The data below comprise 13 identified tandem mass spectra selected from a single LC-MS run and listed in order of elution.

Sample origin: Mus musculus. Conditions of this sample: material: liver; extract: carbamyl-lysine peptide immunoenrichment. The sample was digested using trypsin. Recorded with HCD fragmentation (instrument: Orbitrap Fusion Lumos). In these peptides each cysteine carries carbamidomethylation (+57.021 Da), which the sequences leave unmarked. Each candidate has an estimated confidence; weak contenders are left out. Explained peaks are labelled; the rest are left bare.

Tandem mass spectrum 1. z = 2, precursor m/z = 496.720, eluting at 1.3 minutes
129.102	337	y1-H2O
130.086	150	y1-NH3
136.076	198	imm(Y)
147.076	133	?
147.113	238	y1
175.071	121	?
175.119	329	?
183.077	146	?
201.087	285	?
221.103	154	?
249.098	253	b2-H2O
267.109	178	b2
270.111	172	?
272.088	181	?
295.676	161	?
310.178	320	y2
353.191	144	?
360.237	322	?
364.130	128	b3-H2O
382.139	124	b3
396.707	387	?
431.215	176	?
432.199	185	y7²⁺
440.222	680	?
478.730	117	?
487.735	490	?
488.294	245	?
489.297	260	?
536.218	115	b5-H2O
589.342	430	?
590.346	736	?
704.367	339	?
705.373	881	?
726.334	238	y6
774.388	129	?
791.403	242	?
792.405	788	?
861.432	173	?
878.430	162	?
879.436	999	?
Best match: EHDTAEYK - near certain, 99%
Explained intensity: 21%
Cleavages seen: 5 of 7
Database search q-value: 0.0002

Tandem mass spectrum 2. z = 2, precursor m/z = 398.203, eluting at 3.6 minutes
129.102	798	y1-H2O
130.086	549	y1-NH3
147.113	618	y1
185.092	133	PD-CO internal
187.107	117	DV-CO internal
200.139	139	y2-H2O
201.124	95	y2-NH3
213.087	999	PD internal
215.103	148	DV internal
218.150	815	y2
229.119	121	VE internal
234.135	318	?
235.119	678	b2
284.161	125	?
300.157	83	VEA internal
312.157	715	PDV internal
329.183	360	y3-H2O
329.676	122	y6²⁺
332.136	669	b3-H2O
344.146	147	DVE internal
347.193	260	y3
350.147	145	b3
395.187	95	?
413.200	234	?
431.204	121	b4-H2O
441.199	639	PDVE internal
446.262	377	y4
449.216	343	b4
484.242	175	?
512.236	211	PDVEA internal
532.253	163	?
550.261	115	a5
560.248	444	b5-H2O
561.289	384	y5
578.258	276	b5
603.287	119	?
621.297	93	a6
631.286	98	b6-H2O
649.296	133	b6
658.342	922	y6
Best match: HPDVEAK - near certain, 99%
Explained intensity: 91%
Cleavages seen: 6 of 6
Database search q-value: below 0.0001

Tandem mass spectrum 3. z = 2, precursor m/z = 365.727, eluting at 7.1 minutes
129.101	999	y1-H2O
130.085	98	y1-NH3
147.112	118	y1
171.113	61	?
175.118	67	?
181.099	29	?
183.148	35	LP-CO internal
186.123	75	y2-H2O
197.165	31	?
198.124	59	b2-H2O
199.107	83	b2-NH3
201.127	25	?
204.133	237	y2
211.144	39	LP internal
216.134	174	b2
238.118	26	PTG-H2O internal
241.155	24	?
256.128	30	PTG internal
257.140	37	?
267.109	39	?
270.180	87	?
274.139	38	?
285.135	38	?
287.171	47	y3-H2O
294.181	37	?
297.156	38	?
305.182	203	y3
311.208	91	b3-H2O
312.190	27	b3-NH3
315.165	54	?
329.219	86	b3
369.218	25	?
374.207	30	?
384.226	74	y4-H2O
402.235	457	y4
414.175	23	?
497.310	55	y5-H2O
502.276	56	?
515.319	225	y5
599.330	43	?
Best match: SKLPTGK - near certain, 99%
Explained intensity: 81%
Cleavages seen: 5 of 6
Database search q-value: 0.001

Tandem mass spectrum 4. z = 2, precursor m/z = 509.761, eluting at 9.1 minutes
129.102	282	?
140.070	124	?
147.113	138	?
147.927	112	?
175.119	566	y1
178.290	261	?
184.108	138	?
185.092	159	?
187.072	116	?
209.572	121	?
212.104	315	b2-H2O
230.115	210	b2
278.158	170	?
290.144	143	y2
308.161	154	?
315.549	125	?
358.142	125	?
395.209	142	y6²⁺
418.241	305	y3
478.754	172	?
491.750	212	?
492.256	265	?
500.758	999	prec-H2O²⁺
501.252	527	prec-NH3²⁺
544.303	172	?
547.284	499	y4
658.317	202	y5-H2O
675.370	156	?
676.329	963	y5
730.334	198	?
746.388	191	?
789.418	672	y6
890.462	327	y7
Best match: QTIEEKDR - near certain, 99%
Explained intensity: 63%
Cleavages seen: 7 of 7
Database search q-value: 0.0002

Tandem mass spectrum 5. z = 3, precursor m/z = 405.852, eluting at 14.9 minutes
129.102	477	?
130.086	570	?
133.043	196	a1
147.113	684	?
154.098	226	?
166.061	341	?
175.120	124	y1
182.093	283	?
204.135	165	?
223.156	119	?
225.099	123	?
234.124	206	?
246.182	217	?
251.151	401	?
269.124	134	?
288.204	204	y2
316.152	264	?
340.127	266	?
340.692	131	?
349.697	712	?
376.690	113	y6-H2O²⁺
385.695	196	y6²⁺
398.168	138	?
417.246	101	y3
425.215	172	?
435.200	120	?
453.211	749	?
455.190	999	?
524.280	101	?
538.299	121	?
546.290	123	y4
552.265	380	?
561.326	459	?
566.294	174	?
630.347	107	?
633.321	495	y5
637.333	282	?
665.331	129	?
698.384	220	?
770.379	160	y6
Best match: CPSTHSEELR - near certain, 99%
Explained intensity: 15%
Cleavages seen: 6 of 9
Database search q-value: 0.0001
Likely interfering peptide: IHSDIVK/2 at m/z 406.24, with 147.113 is y1 | 246.182 is y2 | 251.151 is b2 | 453.211 is b4 | 561.326 is y5 | 566.294 is b5 | 698.384 is y6

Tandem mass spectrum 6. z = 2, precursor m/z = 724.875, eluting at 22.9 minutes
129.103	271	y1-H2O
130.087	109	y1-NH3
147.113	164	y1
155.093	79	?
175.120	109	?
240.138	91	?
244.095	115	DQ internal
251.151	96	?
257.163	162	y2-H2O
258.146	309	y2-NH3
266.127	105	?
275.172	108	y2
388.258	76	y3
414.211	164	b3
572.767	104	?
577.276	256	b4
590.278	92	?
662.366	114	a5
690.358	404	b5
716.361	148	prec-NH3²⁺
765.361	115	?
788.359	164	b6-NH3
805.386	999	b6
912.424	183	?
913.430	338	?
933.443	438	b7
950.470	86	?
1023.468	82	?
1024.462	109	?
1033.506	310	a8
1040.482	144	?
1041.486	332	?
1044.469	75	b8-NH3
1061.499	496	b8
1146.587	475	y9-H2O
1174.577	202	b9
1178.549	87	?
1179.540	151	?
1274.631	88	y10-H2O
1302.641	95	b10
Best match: RQEYLDQQLQK - near certain, 99%
Explained intensity: 71%
Cleavages seen: 8 of 10
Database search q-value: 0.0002

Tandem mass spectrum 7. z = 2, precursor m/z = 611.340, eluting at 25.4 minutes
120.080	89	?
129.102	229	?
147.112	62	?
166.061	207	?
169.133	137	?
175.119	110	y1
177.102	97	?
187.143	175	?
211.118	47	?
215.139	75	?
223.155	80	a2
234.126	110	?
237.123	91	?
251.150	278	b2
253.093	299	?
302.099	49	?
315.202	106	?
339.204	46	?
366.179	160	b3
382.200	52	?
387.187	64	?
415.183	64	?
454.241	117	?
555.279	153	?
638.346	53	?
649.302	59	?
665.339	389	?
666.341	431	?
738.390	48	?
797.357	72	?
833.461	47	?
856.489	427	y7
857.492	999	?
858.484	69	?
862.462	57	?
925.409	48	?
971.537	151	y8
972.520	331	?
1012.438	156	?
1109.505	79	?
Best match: HLDRPSIEVR - very likely, 90%
Explained intensity: 19%
Cleavages seen: 3 of 9
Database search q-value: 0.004

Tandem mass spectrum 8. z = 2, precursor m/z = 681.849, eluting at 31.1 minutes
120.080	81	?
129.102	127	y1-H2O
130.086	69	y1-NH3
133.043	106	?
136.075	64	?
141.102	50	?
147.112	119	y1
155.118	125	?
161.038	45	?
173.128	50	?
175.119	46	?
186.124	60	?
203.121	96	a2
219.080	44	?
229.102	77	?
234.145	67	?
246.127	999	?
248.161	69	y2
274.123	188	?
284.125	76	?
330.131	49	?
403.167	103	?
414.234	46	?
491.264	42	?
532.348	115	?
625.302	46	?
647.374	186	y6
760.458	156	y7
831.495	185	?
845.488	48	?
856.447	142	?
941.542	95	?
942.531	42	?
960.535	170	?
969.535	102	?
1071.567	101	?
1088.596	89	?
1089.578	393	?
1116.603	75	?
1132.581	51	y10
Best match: VMENELIQASTK - very likely, 90%
Explained intensity: 18%
Cleavages seen: 5 of 11
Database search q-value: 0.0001

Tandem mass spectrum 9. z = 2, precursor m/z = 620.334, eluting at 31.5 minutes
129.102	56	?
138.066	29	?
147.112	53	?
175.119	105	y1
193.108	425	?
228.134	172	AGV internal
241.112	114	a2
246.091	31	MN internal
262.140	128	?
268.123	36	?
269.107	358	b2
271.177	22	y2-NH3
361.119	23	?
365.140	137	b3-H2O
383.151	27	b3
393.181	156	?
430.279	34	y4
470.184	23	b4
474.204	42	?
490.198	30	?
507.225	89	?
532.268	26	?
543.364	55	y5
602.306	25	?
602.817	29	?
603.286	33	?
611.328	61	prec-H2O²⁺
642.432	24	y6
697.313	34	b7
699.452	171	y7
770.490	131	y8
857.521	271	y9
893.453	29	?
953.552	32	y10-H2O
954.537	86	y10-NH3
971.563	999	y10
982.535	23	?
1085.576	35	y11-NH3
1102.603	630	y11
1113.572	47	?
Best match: HMNSAGVLAALR - near certain, 99%
Explained intensity: 74%
Cleavages seen: 9 of 11
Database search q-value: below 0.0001

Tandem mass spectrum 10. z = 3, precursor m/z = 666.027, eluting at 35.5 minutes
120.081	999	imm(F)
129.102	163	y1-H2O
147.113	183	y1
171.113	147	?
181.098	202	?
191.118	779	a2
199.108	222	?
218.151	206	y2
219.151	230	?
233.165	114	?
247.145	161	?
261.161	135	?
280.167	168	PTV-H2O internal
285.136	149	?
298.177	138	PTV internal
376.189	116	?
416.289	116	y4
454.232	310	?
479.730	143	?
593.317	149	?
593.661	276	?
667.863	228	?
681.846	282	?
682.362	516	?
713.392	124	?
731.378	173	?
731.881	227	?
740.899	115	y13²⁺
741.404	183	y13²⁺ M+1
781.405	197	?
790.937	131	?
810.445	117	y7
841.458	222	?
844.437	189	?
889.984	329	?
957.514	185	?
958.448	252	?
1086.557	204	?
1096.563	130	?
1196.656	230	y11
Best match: AFPTVFHSSLVQHEVVAK - very likely, 90%
Explained intensity: 37%
Cleavages seen: 6 of 17
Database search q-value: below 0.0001
Likely interfering peptide: VFELMTNLHTK/2 at m/z 666.85, with 247.145 is b2 | 376.189 is b3 | 713.392 is y6 | 844.437 is y7 | 957.514 is y8 | 1086.557 is y9

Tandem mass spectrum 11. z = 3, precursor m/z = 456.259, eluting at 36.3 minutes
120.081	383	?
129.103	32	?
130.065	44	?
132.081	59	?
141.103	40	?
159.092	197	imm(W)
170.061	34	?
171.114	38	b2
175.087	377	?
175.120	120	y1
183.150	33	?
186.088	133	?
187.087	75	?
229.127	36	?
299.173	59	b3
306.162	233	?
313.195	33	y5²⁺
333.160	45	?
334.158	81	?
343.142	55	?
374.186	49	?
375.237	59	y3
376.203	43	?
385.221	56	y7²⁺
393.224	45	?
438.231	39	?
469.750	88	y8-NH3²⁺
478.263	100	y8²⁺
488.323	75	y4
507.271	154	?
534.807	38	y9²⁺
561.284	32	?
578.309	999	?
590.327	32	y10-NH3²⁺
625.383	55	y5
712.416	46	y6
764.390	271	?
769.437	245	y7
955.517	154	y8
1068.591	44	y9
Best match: LGQLWGSHLISR - near certain, 99%
Explained intensity: 30%
Cleavages seen: 9 of 11
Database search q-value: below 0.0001
Likely interfering peptide: FWANFAR/2 at m/z 456.23, with 334.158 is b2 | 393.224 is y3 | 507.271 is y4 | 578.309 is y5 | 764.390 is y6

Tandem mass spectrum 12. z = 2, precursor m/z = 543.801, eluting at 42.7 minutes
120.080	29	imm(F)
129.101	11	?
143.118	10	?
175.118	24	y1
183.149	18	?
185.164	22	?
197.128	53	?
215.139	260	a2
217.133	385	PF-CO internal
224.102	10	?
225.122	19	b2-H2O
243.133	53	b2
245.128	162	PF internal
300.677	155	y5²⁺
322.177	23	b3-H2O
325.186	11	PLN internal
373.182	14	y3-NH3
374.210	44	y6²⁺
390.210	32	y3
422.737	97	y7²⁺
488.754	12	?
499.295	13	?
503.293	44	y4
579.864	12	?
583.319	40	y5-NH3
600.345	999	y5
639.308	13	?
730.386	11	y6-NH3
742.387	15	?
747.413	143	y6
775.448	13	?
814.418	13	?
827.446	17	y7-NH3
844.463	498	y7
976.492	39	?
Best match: ELPFPLNTR - near certain, 99%
Explained intensity: 92%
Cleavages seen: 6 of 8
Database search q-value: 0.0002

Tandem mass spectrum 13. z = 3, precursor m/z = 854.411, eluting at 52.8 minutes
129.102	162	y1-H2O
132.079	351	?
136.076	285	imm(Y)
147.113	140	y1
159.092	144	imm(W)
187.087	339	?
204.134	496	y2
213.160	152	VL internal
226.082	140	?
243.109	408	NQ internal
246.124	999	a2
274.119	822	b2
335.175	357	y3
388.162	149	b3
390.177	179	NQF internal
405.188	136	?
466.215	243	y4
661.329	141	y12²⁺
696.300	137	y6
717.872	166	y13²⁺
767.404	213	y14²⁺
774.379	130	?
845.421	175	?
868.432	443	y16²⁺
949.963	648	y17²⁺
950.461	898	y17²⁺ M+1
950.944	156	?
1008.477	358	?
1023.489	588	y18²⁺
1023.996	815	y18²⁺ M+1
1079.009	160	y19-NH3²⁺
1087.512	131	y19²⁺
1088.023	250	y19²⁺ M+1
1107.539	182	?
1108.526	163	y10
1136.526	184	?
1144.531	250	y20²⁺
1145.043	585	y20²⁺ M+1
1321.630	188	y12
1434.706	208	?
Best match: SWNQFYSDVLGRPTTLTEMMGK - near certain, 99%
Explained intensity: 81%
Cleavages seen: 14 of 21
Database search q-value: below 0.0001